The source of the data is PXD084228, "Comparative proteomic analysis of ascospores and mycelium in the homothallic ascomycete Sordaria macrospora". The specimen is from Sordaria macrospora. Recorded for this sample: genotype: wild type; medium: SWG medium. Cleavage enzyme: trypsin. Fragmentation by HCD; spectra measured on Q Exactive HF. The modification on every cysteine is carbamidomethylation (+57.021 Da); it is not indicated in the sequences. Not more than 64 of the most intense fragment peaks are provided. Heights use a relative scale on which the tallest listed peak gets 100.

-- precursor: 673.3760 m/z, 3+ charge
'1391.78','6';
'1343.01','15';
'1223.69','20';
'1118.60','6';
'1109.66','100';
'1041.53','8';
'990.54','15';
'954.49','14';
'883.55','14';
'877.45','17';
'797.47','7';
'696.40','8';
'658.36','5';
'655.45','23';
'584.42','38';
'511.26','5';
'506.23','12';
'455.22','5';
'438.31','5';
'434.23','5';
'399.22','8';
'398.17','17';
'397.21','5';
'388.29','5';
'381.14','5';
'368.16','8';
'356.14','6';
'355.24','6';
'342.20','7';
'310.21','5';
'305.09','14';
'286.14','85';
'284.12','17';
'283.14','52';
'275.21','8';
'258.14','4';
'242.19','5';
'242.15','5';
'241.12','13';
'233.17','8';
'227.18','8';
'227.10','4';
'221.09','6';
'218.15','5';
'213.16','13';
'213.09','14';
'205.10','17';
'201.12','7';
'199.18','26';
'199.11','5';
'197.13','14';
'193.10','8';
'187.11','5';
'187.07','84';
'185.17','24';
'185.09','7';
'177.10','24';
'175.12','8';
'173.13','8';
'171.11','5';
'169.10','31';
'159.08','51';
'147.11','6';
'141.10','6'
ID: DAVIIDPANPEEVAPVLKK
Match confidence: confident, 99%
Backbone bonds with an ion: 12 of 18; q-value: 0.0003; Protein's organism: Sordaria macrospora; Neutral mass: 2017.106 Da; Order not shown by the fragments: D1-A2, I5-D6, P7-A8, P10-E11, E12-V13, P15-V16
Ions assigned: 141.10 [PA-CO internal]; 147.11 [y1]; 159.08 [a2]; 169.10 [PA internal]; 171.11 [AV internal]; 185.09 [DP-CO internal]; 185.17 [VI-CO internal]; 187.07 [b2]; 197.13 [PV internal]; 199.11 [PE-CO internal]; 199.18 [II-CO internal]; 213.09 [DP internal]; 213.16 [VI internal]; 227.10 [PE internal]; 227.18 [II internal]; 242.19 [LK internal]; 258.14 [a3]; 275.21 [y2]; 283.14 [PAN internal]; 284.12 [DPA internal]; 286.14 [b3]; 310.21 [PVL internal]; 342.20 [IID internal]; 388.29 [y3]; 397.21 [IDPA internal]; 398.17 [DPAN internal]; 399.22 [b4]; 438.31 [PVLK internal]; 584.42 [y5]; 655.45 [y6]; 696.40 [y13 2+]; 883.55 [y8]; 1109.66 [y10]; 1223.69 [y11]; 1391.78 [y13]